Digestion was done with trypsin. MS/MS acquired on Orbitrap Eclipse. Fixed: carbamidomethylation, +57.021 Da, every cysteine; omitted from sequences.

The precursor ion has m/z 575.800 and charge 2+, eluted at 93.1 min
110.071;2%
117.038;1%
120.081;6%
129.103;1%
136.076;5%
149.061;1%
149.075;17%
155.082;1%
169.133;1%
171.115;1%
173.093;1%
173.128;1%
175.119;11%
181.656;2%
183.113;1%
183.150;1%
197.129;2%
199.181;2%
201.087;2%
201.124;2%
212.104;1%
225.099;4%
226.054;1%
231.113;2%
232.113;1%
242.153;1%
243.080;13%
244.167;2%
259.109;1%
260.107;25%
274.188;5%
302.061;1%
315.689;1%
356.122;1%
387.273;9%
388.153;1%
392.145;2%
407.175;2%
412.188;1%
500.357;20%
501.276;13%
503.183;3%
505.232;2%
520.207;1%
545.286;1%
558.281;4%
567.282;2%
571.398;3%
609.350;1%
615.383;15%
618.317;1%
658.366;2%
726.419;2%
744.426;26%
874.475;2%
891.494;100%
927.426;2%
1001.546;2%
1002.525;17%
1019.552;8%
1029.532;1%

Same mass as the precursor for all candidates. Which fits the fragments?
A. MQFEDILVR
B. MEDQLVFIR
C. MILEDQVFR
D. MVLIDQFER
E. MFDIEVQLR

A
Totals of matched b and y ions: 10 for A, 2 for B, 2 for C, 3 for D and 2 for E.

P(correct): 0.99
Peak assignments:
175.119  y1
274.188  y2
387.273  y3
500.357  y4
615.383  y5
744.426  y6
891.494  y7
1019.552  y8
260.107  b2
407.175  b3
726.419  y6-H2O
874.475  y7-NH3
1001.546  y8-H2O
1002.525  y8-NH3
501.276  y8-H2O 2+
243.080  b2-NH3
232.113  a2
567.282  p-NH3 2+
392.145  internal FED
505.232  internal FEDI
520.207  internal QFED
120.081  F immonium